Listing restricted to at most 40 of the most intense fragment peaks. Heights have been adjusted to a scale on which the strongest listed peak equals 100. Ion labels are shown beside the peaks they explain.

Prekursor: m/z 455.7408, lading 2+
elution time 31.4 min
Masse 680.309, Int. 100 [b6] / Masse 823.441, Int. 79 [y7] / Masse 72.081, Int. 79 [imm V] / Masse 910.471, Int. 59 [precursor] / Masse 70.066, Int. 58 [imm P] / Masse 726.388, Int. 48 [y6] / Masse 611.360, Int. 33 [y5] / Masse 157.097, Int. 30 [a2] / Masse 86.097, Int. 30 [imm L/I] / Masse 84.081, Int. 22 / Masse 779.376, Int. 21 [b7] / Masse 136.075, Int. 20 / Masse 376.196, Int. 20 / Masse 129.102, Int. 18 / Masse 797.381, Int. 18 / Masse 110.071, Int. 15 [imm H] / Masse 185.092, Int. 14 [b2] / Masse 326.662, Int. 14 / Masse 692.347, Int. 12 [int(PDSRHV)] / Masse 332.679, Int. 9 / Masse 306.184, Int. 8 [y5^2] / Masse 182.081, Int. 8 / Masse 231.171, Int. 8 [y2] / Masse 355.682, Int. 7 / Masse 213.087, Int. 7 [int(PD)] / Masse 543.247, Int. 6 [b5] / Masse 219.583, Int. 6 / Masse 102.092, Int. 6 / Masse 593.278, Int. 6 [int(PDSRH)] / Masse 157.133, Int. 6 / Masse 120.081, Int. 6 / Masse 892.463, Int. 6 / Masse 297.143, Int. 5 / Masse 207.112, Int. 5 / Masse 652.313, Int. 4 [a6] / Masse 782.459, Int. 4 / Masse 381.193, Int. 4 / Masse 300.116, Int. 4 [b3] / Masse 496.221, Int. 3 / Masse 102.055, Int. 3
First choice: SPDSRHVL (confidence 99%)
Modified residues: none; Formula: C38H63N13O13; Calculated monoisotopic mass: 909.4668 Da; Precursor error: +0.2 ppm; Matched intensity: 76%; Bonds covered: 6 of 7; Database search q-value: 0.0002; Protein match: Protein FAN (NSMAF, Q92636); Position in protein: 814-821; Organism: Homo sapiens; Order not fixed by the main ion series: S4-R5

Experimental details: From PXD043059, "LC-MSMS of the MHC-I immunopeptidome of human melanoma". The sample comes from Homo sapiens. Conditions of this sample: extract: MHC class I immunoprecipitated peptides. No protease step here; the peptides were measured undigested. For these measurements the instrument was orbitrap.